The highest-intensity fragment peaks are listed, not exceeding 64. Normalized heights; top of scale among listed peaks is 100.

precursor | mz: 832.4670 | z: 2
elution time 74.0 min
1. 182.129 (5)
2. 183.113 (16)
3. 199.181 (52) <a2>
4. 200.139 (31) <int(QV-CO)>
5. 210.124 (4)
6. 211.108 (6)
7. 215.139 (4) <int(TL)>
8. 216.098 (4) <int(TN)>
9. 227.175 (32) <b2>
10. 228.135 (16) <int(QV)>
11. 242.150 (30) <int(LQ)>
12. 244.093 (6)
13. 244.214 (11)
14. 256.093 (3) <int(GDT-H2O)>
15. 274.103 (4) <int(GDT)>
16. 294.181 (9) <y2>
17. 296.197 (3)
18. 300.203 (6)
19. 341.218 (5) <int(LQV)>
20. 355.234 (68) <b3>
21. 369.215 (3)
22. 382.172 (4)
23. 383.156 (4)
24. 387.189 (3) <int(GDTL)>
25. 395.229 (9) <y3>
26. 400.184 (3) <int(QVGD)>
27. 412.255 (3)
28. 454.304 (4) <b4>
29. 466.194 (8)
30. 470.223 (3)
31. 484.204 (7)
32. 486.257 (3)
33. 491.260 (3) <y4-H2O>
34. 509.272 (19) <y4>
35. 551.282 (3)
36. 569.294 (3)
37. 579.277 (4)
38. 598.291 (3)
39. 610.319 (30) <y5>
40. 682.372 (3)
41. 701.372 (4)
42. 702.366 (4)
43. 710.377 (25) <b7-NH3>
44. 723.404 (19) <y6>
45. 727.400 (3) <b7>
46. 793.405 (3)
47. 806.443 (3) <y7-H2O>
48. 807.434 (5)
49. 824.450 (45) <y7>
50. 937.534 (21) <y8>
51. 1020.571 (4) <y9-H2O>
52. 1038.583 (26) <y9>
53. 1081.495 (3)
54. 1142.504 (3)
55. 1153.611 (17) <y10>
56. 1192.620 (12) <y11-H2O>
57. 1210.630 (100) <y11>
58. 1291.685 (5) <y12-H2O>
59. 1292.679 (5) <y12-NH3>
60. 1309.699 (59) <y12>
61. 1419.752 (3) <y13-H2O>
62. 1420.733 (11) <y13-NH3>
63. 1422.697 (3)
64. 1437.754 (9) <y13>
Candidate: ILQVGDTLTLTNTFK
Confidence: high
Monoisotopic mass: 1662.9192 Da
Error: +0.1 ppm
Intensity explained: 84%
Backbone bonds with an ion: 12 of 14
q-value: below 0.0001
Organism: Entamoeba histolytica
Precursor neutral mass: 1662.919 Da

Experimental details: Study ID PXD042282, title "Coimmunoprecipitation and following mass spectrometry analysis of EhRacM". The origin of the sample is Entamoeba histolytica HM-1:IMSS. The study asks which proteins bind the Rho small GTPase EhRacM, a negative regulator of macropinocytosis in Entamoeba histolytica. HA-tagged EhRacM and an empty HA vector (mock) were expressed in trophozoites, crosslinked, and immunoprecipitated with anti-HA. Three independent co-IP pairs were analysed by shotgun proteomics. Recorded for this sample: strain: HM-1:IMSS; material: trophozoites; genotype: HA-EhRacM overexpression; treatment: DSP crosslinking; medium: BIS medium; extract: anti-HA co-immunoprecipitation eluate. Enzymatic digestion was performed using trypsin. The experiment used Orbitrap Fusion Lumos as its mass spectrometer.